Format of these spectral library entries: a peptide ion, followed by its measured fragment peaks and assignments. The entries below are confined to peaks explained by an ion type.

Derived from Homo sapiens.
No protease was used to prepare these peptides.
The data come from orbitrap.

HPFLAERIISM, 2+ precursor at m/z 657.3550
    110.071 <1.000> imm(H)
    120.081 <0.759> imm(F)
    173.128 <0.044> int IS-CO
    201.123 <0.042> int IS
    217.134 <0.214> int PF-CO
    235.119 <0.439> b2+
    237.091 <0.042> y2+
    245.129 <0.183> int PF
    358.212 <0.042> int PFL
    364.177 <0.416> b3-H2O+
    619.360 <0.068> y5+
    714.395 <0.046> int PFLAER
    748.403 <0.042> y6+
    819.439 <0.248> y7+
    833.442 <0.099> b7-H2O+
    932.523 <0.544> y8+
    1061.579 <0.030> y9-H2O+
    1079.592 <0.559> y9+
    1164.652 <0.276> b10+
    1176.644 <0.770> y10+
Estimated probability: 0.99

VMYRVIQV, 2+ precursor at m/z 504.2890
    118.086 <0.183> y1+
    136.076 <0.270> imm(Y)
    203.121 <0.635> a2+
    228.134 <0.239> y2-H2O+
    229.118 <0.197> y2-NH3+
    231.117 <0.067> b2+
    320.172 <0.057> int YR
    419.241 <0.059> int YRV
    451.212 <0.132> int MYR
    522.285 <0.081> a4+
    532.324 <0.060> int YRVI
    533.254 <0.065> b4-NH3+
    550.280 <0.535> b4+
    597.372 <0.108> y5-NH3+
    621.355 <0.241> a5+
    649.349 <0.352> b5+
    734.438 <0.397> a6+
    760.435 <0.359> y6-NH3+
    762.433 <0.199> b6+
    777.462 <1.000> y6+
    862.498 <0.169> a7+
    890.491 <0.086> b7+
    891.477 <0.173> y7-NH3+
    908.502 <0.531> y7+
Estimated probability: 0.99

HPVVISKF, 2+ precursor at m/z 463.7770
    110.071 <1.000> imm(H)
    120.081 <0.553> imm(F)
    166.086 <0.217> y1+
    235.119 <0.369> b2+
    294.182 <0.091> y2+
    296.197 <0.292> int PVV
    316.177 <0.307> b3-H2O+
    334.188 <0.074> b3+
    381.213 <0.057> y3+
    415.245 <0.098> b4-H2O+
    433.256 <0.142> b4+
    528.329 <0.088> b5-H2O+
    546.340 <0.055> b5+
    615.360 <0.094> b6-H2O+
Estimated probability: 0.99

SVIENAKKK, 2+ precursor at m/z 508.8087
    129.102 <0.992> y1-H2O+
    147.113 <0.145> y1+
    159.113 <1.000> a2+
    187.108 <0.302> b2+
    257.197 <0.080> y2-H2O+
    275.208 <0.062> y2+
    357.176 <0.079> int IEN
    428.214 <0.059> int IENA
    588.382 <0.155> y5+
    699.415 <0.071> y6-H2O+
    717.426 <0.338> y6+
    830.510 <0.564> y7+
Estimated probability: 0.99